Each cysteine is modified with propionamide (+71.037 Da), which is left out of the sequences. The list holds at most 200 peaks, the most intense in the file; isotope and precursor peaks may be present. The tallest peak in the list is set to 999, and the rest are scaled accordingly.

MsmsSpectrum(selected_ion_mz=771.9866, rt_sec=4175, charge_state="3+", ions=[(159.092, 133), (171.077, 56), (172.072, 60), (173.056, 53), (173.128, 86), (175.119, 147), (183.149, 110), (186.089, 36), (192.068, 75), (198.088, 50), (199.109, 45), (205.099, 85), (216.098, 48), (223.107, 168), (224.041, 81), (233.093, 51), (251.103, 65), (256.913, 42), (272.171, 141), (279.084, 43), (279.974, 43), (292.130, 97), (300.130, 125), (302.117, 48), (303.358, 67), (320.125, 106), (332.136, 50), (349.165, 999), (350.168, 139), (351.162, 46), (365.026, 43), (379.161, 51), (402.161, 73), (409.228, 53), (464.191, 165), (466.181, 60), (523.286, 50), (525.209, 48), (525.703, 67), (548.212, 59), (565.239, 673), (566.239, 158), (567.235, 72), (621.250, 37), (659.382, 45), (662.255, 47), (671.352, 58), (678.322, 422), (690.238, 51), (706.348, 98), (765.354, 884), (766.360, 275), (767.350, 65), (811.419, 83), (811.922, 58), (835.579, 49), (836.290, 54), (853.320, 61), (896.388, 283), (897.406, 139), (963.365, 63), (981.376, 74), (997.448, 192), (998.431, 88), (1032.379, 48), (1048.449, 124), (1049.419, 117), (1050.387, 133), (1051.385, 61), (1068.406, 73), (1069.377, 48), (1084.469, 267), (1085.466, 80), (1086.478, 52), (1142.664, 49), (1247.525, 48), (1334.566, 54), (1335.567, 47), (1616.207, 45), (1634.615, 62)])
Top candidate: NGQTNCYQSYSTMSITDCR (very high)
Modified residues: only the fixed ones; Molecular formula: C92H144N28O36S3; Precursor mass error: -3.5 ppm; Explained intensity: 68%; Bond coverage: 13 of 18; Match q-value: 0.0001; Taxon: Bos taurus; Measured neutral mass: 2312.938 Da; Residues the ladder does not order: N1-G2, T4-Q8
Explained peaks: y2 at 349.165 | y6 at 765.354 | y4 at 565.239 | y5 at 678.322 | y7 at 896.388 | y6 isotope at 766.360 | y9 at 1084.469 | y8 at 997.448 | internal-SY-CO at 223.107 | y3 at 464.191 | y4 isotope at 566.239 | y1 at 175.119 | y2 isotope at 350.168 | b9-NH3 at 1050.387 | b3 at 300.130 | b9-H2O at 1049.419 | internal-STM at 320.125 | internal-YQ at 292.130 | internal-TM-CO at 205.099 | y9 isotope at 1085.466 | internal-SY at 251.103 | b8-NH3 at 963.365 | b9-NH3 isotope at 1051.385 | b2 at 172.072 | y4-NH3 at 548.212 | y11 at 1334.566 | y9 2nd isotope at 1086.478 | internal-YQS at 379.161 | internal-TM at 233.093 | internal-TN-H2O at 198.088 | y2-NH3 at 332.136 | internal-TN at 216.098 | internal-STM-H2O at 302.117 | y10 at 1247.525 | y11 isotope at 1335.567 | internal-GQ at 186.089

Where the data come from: In terms of species, the sample is from Mus musculus. NIH-3T3 cells expressing LAP-tagged ARHGAP36 (24 h post-transduction) lysed; anti-GFP capture, PreScission elution, S-protein agarose purification; on-bead DTT/acrylamide reduction-alkylation and Trypsin/LysC digestion; nanoLC-MS/MS (Q Exactive HF-X or Orbitrap Fusion), Byonic search, spectral counting. Recorded for this sample: strain: NIH-3T3; material: fibroblast cells; treatment: retroviral transduction of ARHGAP36-LAP; time: 24 hours after transduction; medium: DMEM with 10% calf serum; extract: LAP tandem affinity purification (anti-GFP and S-protein beads), on-bead digest. The digest was prepared with trypsin.